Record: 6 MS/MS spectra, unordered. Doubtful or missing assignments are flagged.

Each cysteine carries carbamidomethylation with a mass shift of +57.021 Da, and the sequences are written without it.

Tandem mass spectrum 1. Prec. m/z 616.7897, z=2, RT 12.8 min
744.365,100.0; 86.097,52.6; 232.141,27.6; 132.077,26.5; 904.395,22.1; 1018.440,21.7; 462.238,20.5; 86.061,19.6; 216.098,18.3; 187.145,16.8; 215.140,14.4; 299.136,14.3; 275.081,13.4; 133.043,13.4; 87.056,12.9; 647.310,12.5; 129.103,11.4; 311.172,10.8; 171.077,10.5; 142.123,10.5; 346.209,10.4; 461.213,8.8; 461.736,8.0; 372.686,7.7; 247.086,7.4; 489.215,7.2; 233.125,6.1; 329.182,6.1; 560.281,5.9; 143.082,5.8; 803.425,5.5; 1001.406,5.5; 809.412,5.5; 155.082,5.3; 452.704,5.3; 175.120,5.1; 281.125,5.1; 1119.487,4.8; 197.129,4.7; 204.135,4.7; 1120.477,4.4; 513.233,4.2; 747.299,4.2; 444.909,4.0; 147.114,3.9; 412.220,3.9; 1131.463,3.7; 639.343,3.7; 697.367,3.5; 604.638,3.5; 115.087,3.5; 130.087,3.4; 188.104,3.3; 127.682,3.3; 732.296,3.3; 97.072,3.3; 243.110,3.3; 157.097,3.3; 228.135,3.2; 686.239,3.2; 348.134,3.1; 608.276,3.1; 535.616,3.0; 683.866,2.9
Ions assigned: 175.120 (y1 +R) | 232.141 (y2 +G) | 461.213 (y4 +ND) | 560.281 (y5 +V) | 647.310 (y6 +S) | 744.365 (y7 +P) | 372.686 (y7++) | 904.395 (y8 +C) | 452.704 (y8++) | 1018.440 (y9 +N) | 1119.487 (y10 +T) | 215.140 (b2 +IT) | 329.182 (b3 +N) | 489.215 (b4 +C) | 1001.406 (y9-NH3) | 197.129 (b2-H2O) | 311.172 (b3-H2O) | 187.145 (a2) | 608.276 (prec-NH3++) | 188.104 (internal TN-CO) | 216.098 (internal TN) | 247.086 (internal NC-CO) | 275.081 (internal NC) | 513.233 (internal PSVND) | 86.097 (imm. L/I) | 87.056 (imm. N) | 133.043 (imm. C(cam))
Match: ITNCPSVNDGR
Reliability: 0.99

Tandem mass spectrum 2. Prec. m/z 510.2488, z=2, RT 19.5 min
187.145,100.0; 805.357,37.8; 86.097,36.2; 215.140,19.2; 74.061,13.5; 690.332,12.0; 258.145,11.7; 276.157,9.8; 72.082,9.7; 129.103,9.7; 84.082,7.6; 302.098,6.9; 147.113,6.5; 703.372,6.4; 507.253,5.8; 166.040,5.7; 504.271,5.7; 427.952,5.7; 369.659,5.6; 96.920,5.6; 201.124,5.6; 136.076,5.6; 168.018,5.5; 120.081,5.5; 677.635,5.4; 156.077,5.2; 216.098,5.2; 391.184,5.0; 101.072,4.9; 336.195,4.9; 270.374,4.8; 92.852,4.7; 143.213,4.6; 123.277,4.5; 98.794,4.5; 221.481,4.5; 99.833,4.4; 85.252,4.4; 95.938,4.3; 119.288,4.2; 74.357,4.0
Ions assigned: 147.113 (y1 +K) | 276.157 (y2 +E) | 391.184 (y3 +D) | 504.271 (y4 +L) | 690.332 (y6 +GE) | 805.357 (y7 +D) | 215.140 (b2 +TL) | 129.103 (y1-H2O) | 258.145 (y2-H2O) | 74.061 (a1) | 187.145 (a2) | 302.098 (internal DGE) | 84.082 (imm. K-NH3) | 86.097 (imm. L/I)
Match: TLDGELDEK
Reliability: 0.99

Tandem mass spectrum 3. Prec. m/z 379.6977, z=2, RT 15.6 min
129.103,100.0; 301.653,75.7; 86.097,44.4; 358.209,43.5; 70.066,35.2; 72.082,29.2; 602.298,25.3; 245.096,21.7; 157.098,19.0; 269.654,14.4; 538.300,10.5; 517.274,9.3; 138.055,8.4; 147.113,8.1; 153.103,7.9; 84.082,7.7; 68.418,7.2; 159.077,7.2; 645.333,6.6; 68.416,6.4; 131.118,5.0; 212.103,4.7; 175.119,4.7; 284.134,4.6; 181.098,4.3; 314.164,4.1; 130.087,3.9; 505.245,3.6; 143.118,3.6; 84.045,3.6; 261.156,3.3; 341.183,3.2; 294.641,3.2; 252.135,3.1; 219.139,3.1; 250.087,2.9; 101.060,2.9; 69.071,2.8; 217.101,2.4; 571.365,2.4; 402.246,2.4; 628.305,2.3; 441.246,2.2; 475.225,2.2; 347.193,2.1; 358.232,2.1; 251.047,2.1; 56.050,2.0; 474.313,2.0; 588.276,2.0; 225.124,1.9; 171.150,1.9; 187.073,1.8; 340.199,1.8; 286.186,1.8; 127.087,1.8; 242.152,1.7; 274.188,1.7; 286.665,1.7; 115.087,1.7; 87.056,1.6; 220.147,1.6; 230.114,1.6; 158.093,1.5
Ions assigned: 147.113 (y1 +K) | 261.156 (y2 +N) | 358.209 (y3 +P) | 505.245 (y4 +M[Oxidation]) | 602.298 (y5 +P) | 301.653 (y5++) | 157.098 (b2 +GV) | 130.087 (y1-NH3) | 340.199 (y3-H2O) | 341.183 (y3-NH3) | 441.246 (y4-CH4SO) | 538.300 (y5-CH4SO) | 269.654 (y5-CH4SO++) | 129.103 (a2) | 212.103 (internal PN) | 217.101 (internal PM[Oxidation]-CO) | 245.096 (internal PM[Oxidation]) | 70.066 (imm. P) | 72.082 (imm. V) | 84.082 (imm. K-NH3) | 87.056 (imm. N)
Match: GVPM[Oxidation]PNK
Reliability: 0.99

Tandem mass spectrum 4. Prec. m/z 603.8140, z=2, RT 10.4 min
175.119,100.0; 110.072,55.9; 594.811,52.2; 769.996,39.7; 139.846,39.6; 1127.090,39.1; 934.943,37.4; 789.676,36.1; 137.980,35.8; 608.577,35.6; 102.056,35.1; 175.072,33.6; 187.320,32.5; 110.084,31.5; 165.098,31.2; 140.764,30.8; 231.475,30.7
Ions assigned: none
Match: unassigned

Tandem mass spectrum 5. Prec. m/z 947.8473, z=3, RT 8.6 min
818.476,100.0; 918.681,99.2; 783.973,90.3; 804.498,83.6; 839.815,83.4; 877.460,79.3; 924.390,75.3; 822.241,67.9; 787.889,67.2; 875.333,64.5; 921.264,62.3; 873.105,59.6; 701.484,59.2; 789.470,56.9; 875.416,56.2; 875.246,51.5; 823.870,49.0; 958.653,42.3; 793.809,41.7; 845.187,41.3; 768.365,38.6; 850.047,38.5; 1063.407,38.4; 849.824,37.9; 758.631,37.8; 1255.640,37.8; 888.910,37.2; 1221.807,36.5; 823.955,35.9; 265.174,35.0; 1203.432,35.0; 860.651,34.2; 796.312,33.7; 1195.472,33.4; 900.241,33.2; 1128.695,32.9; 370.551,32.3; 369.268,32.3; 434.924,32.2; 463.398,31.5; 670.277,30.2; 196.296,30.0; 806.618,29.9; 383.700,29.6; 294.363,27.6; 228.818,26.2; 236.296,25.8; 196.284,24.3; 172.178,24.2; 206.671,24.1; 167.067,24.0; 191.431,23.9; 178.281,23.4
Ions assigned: none
Match: no confident match

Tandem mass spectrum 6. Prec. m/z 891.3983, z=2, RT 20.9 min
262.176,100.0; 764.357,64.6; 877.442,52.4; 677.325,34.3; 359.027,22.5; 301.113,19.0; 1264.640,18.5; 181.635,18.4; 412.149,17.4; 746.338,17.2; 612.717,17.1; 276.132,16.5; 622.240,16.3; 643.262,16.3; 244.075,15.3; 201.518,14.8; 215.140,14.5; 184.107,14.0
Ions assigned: none
Match: none found

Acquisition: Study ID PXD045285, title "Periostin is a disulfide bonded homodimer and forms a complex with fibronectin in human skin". Organism of origin: Homo sapiens. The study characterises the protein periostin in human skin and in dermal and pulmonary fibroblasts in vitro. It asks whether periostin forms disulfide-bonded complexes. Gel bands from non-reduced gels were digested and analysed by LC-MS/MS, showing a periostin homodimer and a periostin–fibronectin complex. Proteins were proteolysed with trypsin. The fragmentation method was HCD, and the measurements were made on Orbitrap Eclipse.